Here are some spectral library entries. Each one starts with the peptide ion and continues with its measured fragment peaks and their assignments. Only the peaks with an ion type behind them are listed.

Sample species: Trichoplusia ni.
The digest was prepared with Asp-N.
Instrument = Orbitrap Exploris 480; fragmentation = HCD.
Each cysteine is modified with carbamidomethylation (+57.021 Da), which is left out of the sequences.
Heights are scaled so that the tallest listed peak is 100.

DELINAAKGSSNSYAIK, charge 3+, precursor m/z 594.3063
129.102/87 y1-18, 130.087/13 y1-17, 136.076/38 immonium Y, 147.113/29 y1, 186.088/11 internal NA
200.140/10 internal AK, 217.082/90 a2, 228.134/14 internal IN, 245.077/100 b2, 257.125/10 internal NAA
260.197/16 y2, 331.233/11 y3, 346.138/8 internal GSSN, 358.162/17 b3, 527.780/23 y10(2+)
563.296/11 y11(2+), 647.329/12 y13-17(2+), 655.839/38 y13(2+), 712.381/41 y14(2+), 768.925/25 y15(2+)
782.405/14 y7, 926.456/54 y9, 1054.554/24 y10, 1125.597/18 y11
Estimated probability: 0.99

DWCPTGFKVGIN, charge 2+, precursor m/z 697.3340
120.081/60 immonium F, 133.043/100 immonium C(cam), 133.061/45 y1, 159.092/9 immonium W, 229.118/67 y2-17
256.129/10 internal PTG, 274.119/78 a2, 284.104/27 b2-18, 302.114/74 b2, 403.199/15 internal PTGF
432.261/9 internal GFKV, 462.145/19 b3, 466.762/8 y9(2+), 530.332/21 y5, 531.294/34 internal PTGFK
630.364/32 internal PTGFKV, 677.401/8 y6, 734.419/18 y7, 835.470/15 y8, 915.500/22 y9-17
932.522/64 y9, 1148.531/7 b10
Estimated probability: 0.99